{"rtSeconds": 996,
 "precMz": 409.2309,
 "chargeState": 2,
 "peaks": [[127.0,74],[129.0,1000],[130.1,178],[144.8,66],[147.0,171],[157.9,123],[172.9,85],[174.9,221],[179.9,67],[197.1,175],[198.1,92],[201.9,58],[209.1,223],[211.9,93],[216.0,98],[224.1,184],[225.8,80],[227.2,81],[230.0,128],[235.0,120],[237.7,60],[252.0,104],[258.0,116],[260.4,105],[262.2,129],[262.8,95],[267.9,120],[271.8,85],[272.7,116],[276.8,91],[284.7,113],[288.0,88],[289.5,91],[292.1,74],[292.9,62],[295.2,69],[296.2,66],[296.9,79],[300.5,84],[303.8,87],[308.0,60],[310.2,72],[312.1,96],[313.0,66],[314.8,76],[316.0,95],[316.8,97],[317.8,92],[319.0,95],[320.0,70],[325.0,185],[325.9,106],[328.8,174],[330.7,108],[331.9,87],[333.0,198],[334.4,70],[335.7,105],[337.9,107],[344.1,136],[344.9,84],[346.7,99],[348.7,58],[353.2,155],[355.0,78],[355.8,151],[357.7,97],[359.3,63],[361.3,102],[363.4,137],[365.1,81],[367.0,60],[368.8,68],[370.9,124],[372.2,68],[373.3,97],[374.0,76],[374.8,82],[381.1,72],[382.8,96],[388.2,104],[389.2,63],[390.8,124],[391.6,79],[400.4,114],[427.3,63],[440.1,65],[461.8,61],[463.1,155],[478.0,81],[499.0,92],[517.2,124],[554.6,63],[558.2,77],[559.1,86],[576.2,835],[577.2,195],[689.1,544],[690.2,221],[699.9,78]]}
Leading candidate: KLNEASR [70%]; KLQDASR [30%]
The fragments do not clearly separate these candidates.
Precursor neutral mass: 816.447 Da
Explained peaks for the leading candidate: 174.9 [y1]; 224.1 [b2-H2O]; 262.2 [y2]; 333.0 [y3]; 558.2 [y5-H2O]; 576.2 [y5]; 577.2 [y5 iso1]; 689.1 [y6]; 690.2 [y6 iso1]

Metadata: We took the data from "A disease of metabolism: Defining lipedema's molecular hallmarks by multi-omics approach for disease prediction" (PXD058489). The sample derives from Homo sapiens. Conditions of this sample: run type: fraction series; material: subcutaneous adipose tissue; fraction: gel slice 1. Enzymatic digestion was performed using trypsin. The peptides were measured on Orbitrap Fusion Lumos. Fragment masses are of low resolution, good to about 0.5 m/z.